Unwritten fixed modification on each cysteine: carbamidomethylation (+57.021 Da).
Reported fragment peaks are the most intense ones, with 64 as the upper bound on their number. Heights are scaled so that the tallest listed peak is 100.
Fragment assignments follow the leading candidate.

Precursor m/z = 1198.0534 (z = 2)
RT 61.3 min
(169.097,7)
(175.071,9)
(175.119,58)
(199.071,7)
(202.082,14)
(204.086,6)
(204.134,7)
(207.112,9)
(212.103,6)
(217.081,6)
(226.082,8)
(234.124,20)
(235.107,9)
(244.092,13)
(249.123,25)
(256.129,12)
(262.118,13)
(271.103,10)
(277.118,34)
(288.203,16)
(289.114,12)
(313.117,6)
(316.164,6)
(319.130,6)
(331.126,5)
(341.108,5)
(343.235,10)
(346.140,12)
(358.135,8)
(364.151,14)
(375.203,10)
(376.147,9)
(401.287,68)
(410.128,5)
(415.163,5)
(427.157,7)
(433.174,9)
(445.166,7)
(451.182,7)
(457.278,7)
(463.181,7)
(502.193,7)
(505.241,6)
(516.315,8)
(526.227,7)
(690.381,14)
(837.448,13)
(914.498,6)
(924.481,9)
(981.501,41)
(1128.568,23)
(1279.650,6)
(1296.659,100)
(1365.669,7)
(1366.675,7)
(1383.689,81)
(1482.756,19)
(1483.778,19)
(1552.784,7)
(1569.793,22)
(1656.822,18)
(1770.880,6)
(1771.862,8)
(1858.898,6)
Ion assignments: 169.097 (PA internal) | 175.071 (SS internal) | 175.119 (y1) | 199.071 (ES-H2O internal) | 202.082 (SN internal) | 207.112 (SF-CO internal) | 217.081 (ES internal) | 235.107 (SF internal) | 249.123 (a2) | 256.129 (SPA internal) | 271.103 (SSN-H2O internal) | 277.118 (b2) | 288.203 (y2) | 289.114 (SSN internal) | 316.164 (PAF internal) | 346.140 (b3-H2O) | 364.151 (b3) | 376.147 (SSSN internal) | 401.287 (y3) | 433.174 (b4-H2O) | 451.182 (b4) | 516.315 (y4) | 690.381 (y6) | 837.448 (y7) | 924.481 (y8) | 981.501 (y9) | 1128.568 (y10) | 1296.659 (y12) | 1365.669 (y13-H2O) | 1366.675 (y13-NH3) | 1383.689 (y13) | 1482.756 (y14) | 1569.793 (y15) | 1656.822 (y16) | 1770.880 (y17)
Proposed peptide: FESSSSNSSVSPAFGSFSSDLLR (confidence 99%)
Formula: C103H155N27O39
Precursor error: -2.2 ppm
Matched intensity: 76%
Bonds covered: 18 of 22
Neutral mass: 2394.092 Da

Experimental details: The protease here was trypsin. Note that fragmentation was by HCD.